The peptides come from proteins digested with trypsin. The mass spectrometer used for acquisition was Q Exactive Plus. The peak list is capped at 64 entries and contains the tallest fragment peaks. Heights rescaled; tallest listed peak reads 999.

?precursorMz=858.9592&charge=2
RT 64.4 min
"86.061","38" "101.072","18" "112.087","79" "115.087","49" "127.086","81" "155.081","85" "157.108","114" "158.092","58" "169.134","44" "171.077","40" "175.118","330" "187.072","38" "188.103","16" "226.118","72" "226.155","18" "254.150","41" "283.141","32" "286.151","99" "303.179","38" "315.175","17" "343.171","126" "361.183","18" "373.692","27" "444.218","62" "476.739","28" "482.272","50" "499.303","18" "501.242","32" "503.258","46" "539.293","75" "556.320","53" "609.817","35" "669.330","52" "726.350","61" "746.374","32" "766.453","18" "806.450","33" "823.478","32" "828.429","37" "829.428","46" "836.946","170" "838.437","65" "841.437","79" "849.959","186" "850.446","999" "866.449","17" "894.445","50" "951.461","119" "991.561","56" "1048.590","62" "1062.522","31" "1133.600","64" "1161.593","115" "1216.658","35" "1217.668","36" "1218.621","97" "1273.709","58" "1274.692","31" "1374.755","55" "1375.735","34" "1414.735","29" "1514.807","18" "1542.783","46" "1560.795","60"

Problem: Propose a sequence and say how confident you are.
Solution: RGETGPAGPAGPIGPVGAR - very high, 99%

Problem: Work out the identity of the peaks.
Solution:
  112.09 imm(R-NH3)
  127.09 internal GP-CO
  155.08 internal GP
  157.11 y1-H2O
  158.09 y1-NH3
  175.12 y1
  187.07 internal GE
  226.12 internal GPA
  254.15 internal GPV
  283.14 internal GPAG
  286.15 y3-NH3
  303.18 y3
  315.18 a3
  343.17 b3
  444.22 b4
  482.27 y5-NH3
  499.30 y5
  501.24 b5
  539.29 y6-NH3
  556.32 y6
  609.82 b14++
  669.33 b7
  726.35 b8
  766.45 y8
  806.45 y9-NH3
  823.48 y9
  849.96 precursor-H2O++
  850.45 precursor-NH3++
  866.45 a10
  894.45 b10
  951.46 b11
  991.56 y11
  1048.59 y12
  1133.60 a13
  1161.59 b13
  1216.66 y14
  1217.67 y14 iso1
  1218.62 b14
  1273.71 y15
  1374.76 y16
  1414.74 b16
  1514.81 a18
  1542.78 b18
  1560.80 y18

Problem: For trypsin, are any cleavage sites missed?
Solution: The number of missed sites is 1: after R1.

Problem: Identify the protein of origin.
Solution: Collagen alpha-1(I) chain (COL1A1, P02453, Bos taurus), residues 1065 to 1083; the same sequence is also encoded elsewhere (other genes: 2).

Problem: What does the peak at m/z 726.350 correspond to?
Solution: That peak, m/z 726.350, is b8: the first 8 residues (RGETGPAG), charge 1+.